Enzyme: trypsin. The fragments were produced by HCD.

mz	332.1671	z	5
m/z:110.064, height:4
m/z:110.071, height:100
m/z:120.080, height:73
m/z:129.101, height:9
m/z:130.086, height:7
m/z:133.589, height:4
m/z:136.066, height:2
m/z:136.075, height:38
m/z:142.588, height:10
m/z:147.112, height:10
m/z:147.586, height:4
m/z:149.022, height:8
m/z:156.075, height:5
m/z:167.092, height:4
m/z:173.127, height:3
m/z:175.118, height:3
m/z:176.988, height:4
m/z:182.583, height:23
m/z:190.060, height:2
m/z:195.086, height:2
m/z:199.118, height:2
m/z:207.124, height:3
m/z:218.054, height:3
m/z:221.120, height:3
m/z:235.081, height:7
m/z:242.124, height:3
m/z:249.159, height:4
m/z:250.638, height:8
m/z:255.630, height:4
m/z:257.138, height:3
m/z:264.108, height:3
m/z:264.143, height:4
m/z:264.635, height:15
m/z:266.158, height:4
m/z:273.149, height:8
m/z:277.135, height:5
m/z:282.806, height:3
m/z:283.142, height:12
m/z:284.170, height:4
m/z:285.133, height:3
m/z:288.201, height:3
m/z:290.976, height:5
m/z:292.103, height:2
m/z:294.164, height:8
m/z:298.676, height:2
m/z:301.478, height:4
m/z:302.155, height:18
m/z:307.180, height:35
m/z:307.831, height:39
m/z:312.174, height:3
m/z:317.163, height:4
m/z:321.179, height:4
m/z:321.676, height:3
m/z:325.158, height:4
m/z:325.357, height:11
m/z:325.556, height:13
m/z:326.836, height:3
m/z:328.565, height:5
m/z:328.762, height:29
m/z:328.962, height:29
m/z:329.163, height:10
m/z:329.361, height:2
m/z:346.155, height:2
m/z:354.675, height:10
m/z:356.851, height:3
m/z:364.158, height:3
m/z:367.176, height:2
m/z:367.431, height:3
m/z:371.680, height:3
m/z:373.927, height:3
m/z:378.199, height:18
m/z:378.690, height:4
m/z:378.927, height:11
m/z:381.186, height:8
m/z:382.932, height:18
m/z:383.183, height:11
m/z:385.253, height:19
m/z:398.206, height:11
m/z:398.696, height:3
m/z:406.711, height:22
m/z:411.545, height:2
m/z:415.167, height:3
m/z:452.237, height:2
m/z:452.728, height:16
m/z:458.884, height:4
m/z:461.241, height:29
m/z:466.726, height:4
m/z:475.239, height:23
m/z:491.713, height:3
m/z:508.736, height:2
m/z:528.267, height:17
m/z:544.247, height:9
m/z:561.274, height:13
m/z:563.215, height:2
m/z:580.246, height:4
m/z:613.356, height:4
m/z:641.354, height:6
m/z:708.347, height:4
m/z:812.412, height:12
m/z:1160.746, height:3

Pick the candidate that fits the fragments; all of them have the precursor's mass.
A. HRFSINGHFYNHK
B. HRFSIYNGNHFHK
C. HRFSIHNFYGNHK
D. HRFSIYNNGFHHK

Selected: A, HRFSINGHFYNHK.

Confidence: almost certain, 99%
Fragment matches:
110.07  immonium H
120.08  immonium F
129.10  y1-H2O
130.09  y1-NH3
136.08  immonium Y
142.59  y2²⁺
147.11  y1
147.59  b2²⁺
167.09  int. GH-CO
195.09  int. GH
221.12  b3²⁺
255.63  b4-H2O²⁺
257.14  int. HF-CO
264.64  b4²⁺
266.16  y2-H2O
277.14  b2-NH3
284.17  y2
285.13  int. HF
294.16  b2
301.48  y7³⁺
312.17  b5-H2O²⁺
317.16  b8³⁺
321.18  b5²⁺
328.57  precursor-H2O⁵⁺
328.76  precursor-NH3⁵⁺
328.96  precursor-NH3⁵⁺+i
329.16  precursor-NH3⁵⁺+2i
329.36  precursor-NH3⁵⁺+3i
354.68  y5²⁺
378.20  b6²⁺
381.19  y3-NH3
398.21  y3
406.71  b7²⁺
415.17  int. YNH
466.73  b8-NH3²⁺
475.24  b8²⁺
508.74  y8²⁺
528.27  b4
544.25  y4-NH3
561.27  y4
613.36  a5
641.35  b5
708.35  y5
812.41  b7